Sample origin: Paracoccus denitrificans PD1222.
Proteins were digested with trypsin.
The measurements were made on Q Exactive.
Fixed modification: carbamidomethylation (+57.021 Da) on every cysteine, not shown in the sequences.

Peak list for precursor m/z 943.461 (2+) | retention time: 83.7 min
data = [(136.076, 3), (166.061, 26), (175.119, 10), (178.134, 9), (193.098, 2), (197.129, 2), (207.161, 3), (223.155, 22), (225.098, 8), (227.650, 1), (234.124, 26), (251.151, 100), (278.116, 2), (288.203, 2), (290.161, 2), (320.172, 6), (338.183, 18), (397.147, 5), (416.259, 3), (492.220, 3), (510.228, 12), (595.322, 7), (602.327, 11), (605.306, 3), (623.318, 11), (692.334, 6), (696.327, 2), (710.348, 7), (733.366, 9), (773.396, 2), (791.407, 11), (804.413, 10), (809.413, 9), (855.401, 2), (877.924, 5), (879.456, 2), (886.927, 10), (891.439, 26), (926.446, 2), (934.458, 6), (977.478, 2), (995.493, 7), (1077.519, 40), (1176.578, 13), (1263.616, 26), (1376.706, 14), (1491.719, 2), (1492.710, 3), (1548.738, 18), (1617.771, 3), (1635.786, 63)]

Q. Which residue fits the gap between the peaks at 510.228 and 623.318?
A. The spacing of 113.090 matches leucine or isoleucine (L/I), whose residue mass is 113.084.

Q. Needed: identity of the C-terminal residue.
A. Arginine, symbol R.

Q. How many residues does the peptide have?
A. It has 17 residues.

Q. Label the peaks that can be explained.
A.
175.119 → y(1)
223.155 → a(2)
225.098 → internal HS
251.151 → b(2)
288.203 → y(2)
320.172 → b(3)-H2O
338.183 → b(3)
397.147 → internal HSGD
416.259 → y(3)
492.220 → b(5)-H2O
510.228 → b(5)
595.322 → a(6)
602.327 → y(5)
605.306 → b(6)-H2O
623.318 → b(6)
692.334 → b(7)-H2O
710.348 → b(7)
733.366 → y(6)
791.407 → b(8)-H2O
804.413 → y(7)
809.413 → b(8)
877.924 → y(16)-H2O 2+
886.927 → y(16) 2+
891.439 → y(8)
934.458 → precursor-H2O 2+
977.478 → b(9)-H2O
995.493 → b(9)
1077.519 → y(9)
1176.578 → y(10)
1263.616 → y(11)
1376.706 → y(12)
1491.719 → y(13)
1492.710 → y(13) isotope
1548.738 → y(14)
1617.771 → y(15)-H2O
1635.786 → y(15)

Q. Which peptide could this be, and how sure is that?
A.
- LHSGDLSVWSAMGEQLR (99%)

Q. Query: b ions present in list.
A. b2, b3, b5, b6, b7, b8 and b9.

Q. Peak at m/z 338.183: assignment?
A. Identity of m/z 338.183: b(3) - the first 3 residues (LHS), charge 1+.

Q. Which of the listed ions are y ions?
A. y1, y2, y3, y5, y6, y7, y8, y9, y10, y11, y12, y13, y14, y15 and y16.